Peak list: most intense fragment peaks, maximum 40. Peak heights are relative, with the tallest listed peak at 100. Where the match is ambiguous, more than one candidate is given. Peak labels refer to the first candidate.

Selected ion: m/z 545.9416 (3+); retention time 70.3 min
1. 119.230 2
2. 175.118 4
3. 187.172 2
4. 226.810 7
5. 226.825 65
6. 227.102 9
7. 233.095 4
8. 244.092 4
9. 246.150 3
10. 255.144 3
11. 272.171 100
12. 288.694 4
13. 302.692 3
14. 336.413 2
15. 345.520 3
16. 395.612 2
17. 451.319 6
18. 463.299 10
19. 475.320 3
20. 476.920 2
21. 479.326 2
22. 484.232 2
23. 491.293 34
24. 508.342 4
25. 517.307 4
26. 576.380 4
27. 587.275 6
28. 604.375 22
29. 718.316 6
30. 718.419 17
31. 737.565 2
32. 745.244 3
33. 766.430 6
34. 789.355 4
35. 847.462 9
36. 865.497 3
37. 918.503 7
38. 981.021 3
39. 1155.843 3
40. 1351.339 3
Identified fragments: 175.118 (y1 +R), 272.171 (y2 +P), 587.275 (y5 +EAD), 718.316 (y6 +M), 789.355 (y7 +A), 491.293 (b1 +[TMTpro]-W), 604.375 (b2 +I), 718.419 (b3 +N), 847.462 (b4 +E), 918.503 (b5 +A), 255.144 (y2-NH3), 463.299 (a1), 576.380 (a2), 244.092 (int NE)
Top hit: [TMTpro]-WINEAMEADPR [99%]
Elemental formula: C65[13C]7H111N17[15N]2O22S; Monoisotopic mass: 1634.8047 Da; Precursor mass error: -1.1 ppm; Explained intensity: 60%; Protein's organism: Bdellovibrio bacteriovorus; Neutral mass: 1634.803 Da

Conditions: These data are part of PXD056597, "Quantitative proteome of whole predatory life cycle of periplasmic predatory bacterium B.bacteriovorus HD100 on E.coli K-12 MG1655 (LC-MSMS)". Taxonomy: Bdellovibrio bacteriovorus HD100. The study measures the proteome of the predatory bacterium Bdellovibrio bacteriovorus HD100 across its whole predatory life cycle on Escherichia coli K-12 MG1655 prey, sampling from 15 min to 7 h after mixing, plus attack-phase predator and prey-only controls. Each biological replicate (five in total) was TMTpro 18-plex labelled with a pooled reference, then fractionated at high pH before LC-MS/MS. Experimental condition: strain: HD100 and K-12 MG1655; material: cell pellet; genotype: wild type; medium: Ca/HEPES buffer. Enzyme used for proteolysis: trypsin. Acquisition instrument: Orbitrap Fusion Lumos.